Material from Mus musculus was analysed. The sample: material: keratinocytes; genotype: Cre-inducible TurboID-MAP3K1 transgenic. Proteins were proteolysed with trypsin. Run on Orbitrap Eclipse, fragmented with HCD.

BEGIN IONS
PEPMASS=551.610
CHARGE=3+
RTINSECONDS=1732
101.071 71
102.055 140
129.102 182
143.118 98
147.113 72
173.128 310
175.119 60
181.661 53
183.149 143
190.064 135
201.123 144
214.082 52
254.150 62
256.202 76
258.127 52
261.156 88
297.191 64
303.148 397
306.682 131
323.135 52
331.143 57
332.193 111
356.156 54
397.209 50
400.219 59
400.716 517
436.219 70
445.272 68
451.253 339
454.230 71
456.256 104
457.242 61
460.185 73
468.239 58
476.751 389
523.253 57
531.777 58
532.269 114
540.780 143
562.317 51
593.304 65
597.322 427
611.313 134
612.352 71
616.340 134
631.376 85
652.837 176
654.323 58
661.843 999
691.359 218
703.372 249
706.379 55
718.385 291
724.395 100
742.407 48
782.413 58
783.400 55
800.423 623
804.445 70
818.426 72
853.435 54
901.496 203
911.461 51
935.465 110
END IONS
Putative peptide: [Carbamidomethyl]-C[Carbamidomethyl]LELQPQDRPPSR (prob. 90%)
Modified residues: carbamidomethylation on the N-terminus and carbamidomethylation on C1 | Formula: C68H113N23O23S | Monoisotopic mass: 1651.8100 Da | Share of listed intensity explained: 43% | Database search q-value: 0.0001 | From protein: Mitogen-activated protein kinase kinase kinase 1 (Map3k1, P53349) | Position in protein: 1469-1481
Assignments:
- imm Q, 101.071
- imm E, 102.055
- y1, 175.119
- a1, 190.064
- a2, 303.148
- y5 2+, 306.682
- b2, 331.143
- y4, 456.256
- b3, 460.185
- y8-NH3 2+, 468.239
- y8 2+, 476.751
- y9-H2O 2+, 531.777
- y9-NH3 2+, 532.269
- y9 2+, 540.780
- y10 2+, 597.322
- y5, 612.352
- y11-H2O 2+, 652.837
- y11 2+, 661.843
- y12 2+, 718.385
- y8-NH3, 935.465